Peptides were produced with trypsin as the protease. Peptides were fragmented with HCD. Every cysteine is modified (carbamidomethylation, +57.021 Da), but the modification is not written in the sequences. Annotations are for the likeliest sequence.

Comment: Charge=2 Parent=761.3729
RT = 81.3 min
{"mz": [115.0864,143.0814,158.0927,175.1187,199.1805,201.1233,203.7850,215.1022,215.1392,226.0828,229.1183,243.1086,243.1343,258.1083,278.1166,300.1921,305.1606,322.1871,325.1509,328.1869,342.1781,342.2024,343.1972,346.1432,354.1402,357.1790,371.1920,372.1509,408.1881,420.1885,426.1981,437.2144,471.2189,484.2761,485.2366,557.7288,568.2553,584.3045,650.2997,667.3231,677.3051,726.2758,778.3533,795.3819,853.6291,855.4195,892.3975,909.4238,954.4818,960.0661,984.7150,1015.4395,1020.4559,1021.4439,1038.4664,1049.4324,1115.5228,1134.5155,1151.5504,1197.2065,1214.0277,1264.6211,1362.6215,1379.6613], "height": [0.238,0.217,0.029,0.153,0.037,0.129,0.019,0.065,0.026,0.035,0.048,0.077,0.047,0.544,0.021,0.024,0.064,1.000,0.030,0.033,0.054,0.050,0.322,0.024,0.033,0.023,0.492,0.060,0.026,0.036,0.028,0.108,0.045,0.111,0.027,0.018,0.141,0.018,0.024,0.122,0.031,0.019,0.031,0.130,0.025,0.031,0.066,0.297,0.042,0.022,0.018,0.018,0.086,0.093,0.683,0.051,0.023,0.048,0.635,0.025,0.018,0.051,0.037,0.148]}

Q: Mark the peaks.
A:
m/z 175.1187: y1
m/z 322.1871: y2
m/z 437.2144: y3
m/z 568.2553: y4
m/z 667.3231: y5
m/z 795.3819: y6
m/z 909.4238: y7
m/z 1038.4664: y8
m/z 1151.5504: y9
m/z 1379.6613: y11
m/z 143.0814: b1
m/z 258.1083: b2
m/z 371.1920: b3
m/z 484.2761: b4
m/z 855.4195: b7
m/z 954.4818: b8
m/z 158.0927: y1-NH3
m/z 305.1606: y2-NH3
m/z 420.1885: y3-NH3
m/z 650.2997: y5-NH3
m/z 778.3533: y6-NH3
m/z 892.3975: y7-NH3
m/z 1020.4559: y8-H2O
m/z 1021.4439: y8-NH3
m/z 1134.5155: y9-NH3
m/z 115.0864: a1
m/z 343.1972: a3
m/z 201.1233: int. DI-CO
m/z 215.1392: int. IE-CO
m/z 229.1183: int. DI
m/z 243.1086: int. NQ
m/z 243.1343: int. IE
m/z 342.1781: int. NQV
m/z 342.2024: int. DII
m/z 346.1432: int. VMD
m/z 354.1402: int. ENQ-H2O
m/z 357.1790: int. IEN
m/z 372.1509: int. ENQ
m/z 471.2189: int. ENQV
m/z 485.2366: int. IENQ

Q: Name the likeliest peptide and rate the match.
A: [Carbamyl]-VDIIENQVMDFR
Probability correct: 99%
Other candidates: -

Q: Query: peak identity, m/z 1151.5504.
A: The signal at m/z 1151.5504 is annotated y9: the last 9 residues (IENQVMDFR), charge 1+.

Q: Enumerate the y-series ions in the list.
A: y1, y2, y3, y4, y5, y6, y7, y8, y9 and y11.

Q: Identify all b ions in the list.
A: b1, b2, b3, b4, b7 and b8.

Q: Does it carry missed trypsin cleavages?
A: The peptide contains none.